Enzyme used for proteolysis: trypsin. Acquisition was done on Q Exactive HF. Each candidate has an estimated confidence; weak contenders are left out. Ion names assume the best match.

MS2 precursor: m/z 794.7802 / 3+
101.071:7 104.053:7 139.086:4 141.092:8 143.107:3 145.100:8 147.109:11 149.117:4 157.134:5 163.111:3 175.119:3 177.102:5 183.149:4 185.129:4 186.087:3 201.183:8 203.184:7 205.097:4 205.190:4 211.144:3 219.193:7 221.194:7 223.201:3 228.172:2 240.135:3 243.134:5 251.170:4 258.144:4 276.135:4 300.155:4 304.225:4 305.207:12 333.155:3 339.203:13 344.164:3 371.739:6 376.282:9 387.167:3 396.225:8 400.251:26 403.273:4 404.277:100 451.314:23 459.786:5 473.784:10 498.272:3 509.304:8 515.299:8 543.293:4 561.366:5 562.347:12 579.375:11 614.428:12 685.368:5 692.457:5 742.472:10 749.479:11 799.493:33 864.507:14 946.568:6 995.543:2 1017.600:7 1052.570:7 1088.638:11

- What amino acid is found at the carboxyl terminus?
  Lysine (K).

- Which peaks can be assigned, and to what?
  y1 +K[iTRAQ8plex] 451.31; y2 +Q 579.38; y3 +I 692.46; y4 +G 749.48; y5 +N[Deamidated] 864.51; y6 +M 995.54; y6++ 498.27; y7 +G 1052.57; b1 +[iTRAQ8plex]-V 404.28; b4 +PLQ 742.47; b5 +G 799.49; b6 +F 946.57; b7 +A 1017.60; b8 +A 1088.64; y2-H2O 561.37; y2-NH3 562.35; a1 376.28; int(AL-CO) 157.13; int(GF-CO) 177.10; int(PL-CO) 183.15; int(AL) 185.13; int(QG) 186.09; int(GF) 205.10; int(PL) 211.14; int(LE) 243.13; int(GFA) 276.14; int(LEG) 300.16; int(QGF) 333.16; int(PLQ) 339.20; int(PLQG) 396.23; int(PLQGF) 543.29; imm(Q) 101.07; imm(M) 104.05

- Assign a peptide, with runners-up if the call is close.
  [iTRAQ8plex]-VPLQGFAALEGMN[Deamidated]GIQK[iTRAQ8plex]
Match confidence: 99%

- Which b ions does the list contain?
  b1, b4, b5, b6, b7 and b8.

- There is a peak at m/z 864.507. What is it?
  m/z 864.507 is due to y5, that is, the last 5 residues (NGIQK), charge 1+.

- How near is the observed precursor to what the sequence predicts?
  Taking 794.7819 as the calculated m/z, the error equals -2.1 ppm.